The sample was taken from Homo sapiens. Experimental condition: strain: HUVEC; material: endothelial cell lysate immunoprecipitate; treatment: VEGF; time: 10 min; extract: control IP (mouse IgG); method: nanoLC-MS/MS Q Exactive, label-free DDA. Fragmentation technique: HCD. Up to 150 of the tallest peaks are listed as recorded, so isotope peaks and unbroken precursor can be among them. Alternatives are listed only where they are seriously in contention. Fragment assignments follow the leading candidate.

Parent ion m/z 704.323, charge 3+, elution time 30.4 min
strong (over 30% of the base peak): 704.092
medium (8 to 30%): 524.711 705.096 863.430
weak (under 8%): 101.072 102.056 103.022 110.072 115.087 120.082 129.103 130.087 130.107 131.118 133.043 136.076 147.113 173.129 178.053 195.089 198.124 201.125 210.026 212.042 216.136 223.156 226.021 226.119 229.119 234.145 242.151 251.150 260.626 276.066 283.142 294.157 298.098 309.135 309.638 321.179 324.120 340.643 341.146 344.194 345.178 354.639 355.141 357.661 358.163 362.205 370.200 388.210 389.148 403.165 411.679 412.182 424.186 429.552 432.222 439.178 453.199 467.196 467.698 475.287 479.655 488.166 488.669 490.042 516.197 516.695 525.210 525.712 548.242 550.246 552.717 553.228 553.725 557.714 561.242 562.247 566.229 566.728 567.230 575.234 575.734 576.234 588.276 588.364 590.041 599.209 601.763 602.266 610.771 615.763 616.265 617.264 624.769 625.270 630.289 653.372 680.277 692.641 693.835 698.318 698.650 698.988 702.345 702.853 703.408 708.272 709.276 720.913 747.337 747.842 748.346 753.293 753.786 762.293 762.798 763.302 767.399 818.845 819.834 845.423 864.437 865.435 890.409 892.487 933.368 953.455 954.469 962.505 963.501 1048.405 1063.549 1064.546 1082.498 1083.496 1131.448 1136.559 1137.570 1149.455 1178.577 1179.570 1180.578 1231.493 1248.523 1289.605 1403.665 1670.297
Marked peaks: y7 at 863.430, b8^2 at 524.711, b5 at 708.272, b9-18^2 at 566.229, b7^2 at 467.196, y1-18 at 129.103, b9^2 at 575.234, b9-18^2 M+1 at 566.728, y2 at 234.145, y3 at 362.205, b8^2 M+1 at 525.210, H immonium at 110.072, y7 M+1 at 864.437, y10 at 1178.577, b5^2 at 354.639, y9 at 1063.549, b2 at 251.150, b12^2 at 762.293, int(C[+57.0215]DL) at 389.148, int(PQD) at 341.146, y1 at 147.113, y8 at 962.505, C(cam) immonium at 133.043, y3-18 at 344.194, y3-17 at 345.178, y4 at 475.287, y5 at 588.364, b3-18 at 370.200, y12^2 at 702.345, int(PQ) at 226.119, b9^2 M+1 at 575.734, b12^2 M+1 at 762.798, b9-18^2 M+2 at 567.230, b7^2 M+1 at 467.698, b4 at 548.242, prec-18^3 M+1 at 698.650, b13^2 at 818.845, b5 M+1 at 709.276, b8 at 1048.405, y9 M+1 at 1064.546, b8-17^2 at 516.197, prec-18^3 at 698.318, int(C[+57.0215]D) at 276.066, prec-18^3 M+2 at 698.988, b10-17^2 at 616.265, y7^2 at 432.222, int(TV) at 201.125, b3 at 388.210, y8 M+1 at 963.501, b10^2 at 624.769, b10-18^2 at 615.763, b6^2 at 403.165, a2 at 223.156, b12^2 M+2 at 763.302, int(TV-28) at 173.129, int(DL) at 229.119, int(IQ) at 242.151, y12-17^2 at 693.835, y1-17 at 130.087, b10 at 1248.523, b5^2 M+1 at 355.141, y12^2 M+1 at 702.853, y7 M+2 at 865.435, a5 at 680.277, y11-17 at 1289.605, Q immonium at 101.072, b8^2 M+2 at 525.712, b9-18 at 1131.448, b10-17 at 1231.493, b12-18^2 at 753.293, int(HC[+57.0215]) at 298.098, b9 at 1149.455, y1-18 M+1 at 130.107, b10^2 M+1 at 625.270, b9^2 M+2 at 576.234, y7-18 at 845.423, y12 at 1403.665, b8-17^2 M+1 at 516.695, y2-18 at 216.136, int(PQ-28) at 198.124
Hits:
* HLHC[+57.0215]C[+57.0215]PQDTVC[+57.0215]DLIQSK - secure, 99%
PTMs: carbamidomethylation on C4, carbamidomethylation on C5 and carbamidomethylation on C11 | Chemical formula: C86H139N27O29S3 | Calculated monoisotopic mass: 2109.9394 Da | Explained intensity: 47% | Bonds covered: 14 of 16 | Taxon: Homo sapiens | Precursor neutral mass: 2109.947 Da | Residues the ladder does not order: H1-L2, C11-D12